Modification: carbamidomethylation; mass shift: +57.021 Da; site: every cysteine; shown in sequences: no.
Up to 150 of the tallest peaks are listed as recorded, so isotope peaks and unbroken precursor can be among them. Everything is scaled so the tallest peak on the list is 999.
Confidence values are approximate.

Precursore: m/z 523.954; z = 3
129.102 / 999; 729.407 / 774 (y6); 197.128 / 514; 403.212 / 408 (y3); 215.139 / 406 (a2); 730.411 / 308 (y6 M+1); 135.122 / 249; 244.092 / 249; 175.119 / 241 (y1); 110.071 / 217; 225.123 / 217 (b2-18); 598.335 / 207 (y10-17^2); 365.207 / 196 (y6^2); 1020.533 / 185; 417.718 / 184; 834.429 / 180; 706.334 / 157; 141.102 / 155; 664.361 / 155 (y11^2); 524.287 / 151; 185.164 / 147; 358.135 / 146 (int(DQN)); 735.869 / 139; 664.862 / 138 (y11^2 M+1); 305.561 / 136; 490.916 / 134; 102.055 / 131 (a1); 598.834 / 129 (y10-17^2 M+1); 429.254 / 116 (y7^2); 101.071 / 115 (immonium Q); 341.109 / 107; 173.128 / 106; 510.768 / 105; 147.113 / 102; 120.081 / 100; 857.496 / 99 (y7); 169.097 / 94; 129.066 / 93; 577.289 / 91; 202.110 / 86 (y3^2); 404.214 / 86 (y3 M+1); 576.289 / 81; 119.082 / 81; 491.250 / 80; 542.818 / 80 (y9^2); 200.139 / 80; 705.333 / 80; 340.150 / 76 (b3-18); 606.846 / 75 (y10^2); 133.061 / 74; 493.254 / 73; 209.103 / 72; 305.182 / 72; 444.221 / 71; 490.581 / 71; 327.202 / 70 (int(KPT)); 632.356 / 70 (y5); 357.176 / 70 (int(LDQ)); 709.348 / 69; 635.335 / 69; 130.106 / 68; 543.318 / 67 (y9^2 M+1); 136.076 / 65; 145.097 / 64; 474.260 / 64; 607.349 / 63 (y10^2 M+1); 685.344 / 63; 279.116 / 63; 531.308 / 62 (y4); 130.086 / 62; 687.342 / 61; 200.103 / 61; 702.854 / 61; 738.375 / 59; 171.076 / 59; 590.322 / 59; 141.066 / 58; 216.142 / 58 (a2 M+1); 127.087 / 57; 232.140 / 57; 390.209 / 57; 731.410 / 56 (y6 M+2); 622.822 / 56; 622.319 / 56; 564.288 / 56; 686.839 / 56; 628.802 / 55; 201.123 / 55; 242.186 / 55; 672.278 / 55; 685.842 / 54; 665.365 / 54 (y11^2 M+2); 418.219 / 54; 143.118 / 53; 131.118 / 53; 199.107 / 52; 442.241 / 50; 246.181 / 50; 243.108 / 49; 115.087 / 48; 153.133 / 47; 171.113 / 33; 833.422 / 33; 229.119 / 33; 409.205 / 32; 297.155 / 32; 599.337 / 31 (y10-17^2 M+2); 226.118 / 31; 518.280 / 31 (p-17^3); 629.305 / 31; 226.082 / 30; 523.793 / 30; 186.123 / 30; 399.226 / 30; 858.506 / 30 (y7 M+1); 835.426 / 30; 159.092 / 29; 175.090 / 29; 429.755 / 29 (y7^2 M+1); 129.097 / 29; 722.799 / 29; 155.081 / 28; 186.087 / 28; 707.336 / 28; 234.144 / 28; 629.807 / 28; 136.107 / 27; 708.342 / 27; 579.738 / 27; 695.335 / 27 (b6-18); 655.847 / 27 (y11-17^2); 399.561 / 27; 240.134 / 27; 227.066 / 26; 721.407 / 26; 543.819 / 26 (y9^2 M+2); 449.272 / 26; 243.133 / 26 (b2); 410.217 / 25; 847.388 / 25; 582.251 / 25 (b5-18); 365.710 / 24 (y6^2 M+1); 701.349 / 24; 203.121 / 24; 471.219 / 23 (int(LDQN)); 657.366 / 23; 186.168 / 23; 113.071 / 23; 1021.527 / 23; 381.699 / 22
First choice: ELDQNLKPTKPMR
Est. probability: 99%
Formula: C67H116N20O21S; Calculated monoisotopic mass: 1568.8345 Da; Bond coverage: 9 of 12; From protein: Phosphoglycerate mutase 2 (Pgam2, O70250); Measured neutral mass: 1568.840 Da

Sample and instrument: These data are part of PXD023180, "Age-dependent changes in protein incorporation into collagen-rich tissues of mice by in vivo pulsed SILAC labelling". Sample organism: Mus musculus. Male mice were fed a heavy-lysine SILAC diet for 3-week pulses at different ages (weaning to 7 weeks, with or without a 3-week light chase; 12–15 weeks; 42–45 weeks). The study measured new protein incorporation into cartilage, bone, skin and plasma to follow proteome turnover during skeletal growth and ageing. Sample details: treatment: pulsed SILAC heavy lysine diet. Proteolysis: trypsin. The experiment used HCD for fragmentation.